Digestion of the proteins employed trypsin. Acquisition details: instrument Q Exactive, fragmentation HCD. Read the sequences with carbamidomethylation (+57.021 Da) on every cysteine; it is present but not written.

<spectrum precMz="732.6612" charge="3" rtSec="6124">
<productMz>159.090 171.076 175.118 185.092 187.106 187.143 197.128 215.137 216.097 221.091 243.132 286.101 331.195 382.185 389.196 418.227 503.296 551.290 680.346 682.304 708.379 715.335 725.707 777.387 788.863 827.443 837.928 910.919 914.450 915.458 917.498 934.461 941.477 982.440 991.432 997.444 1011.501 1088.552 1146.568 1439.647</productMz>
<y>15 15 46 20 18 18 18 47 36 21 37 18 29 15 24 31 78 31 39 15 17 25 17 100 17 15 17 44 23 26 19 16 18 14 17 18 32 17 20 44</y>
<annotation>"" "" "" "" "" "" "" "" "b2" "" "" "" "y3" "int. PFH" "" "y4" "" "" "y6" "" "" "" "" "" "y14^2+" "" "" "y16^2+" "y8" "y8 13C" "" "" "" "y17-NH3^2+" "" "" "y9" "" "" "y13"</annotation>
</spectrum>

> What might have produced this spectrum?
{"TNCPFHPDDTPSFYVSPSK": "near certain"}

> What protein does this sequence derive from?
DNA primase (dnaG, O67465), residues 33 to 51.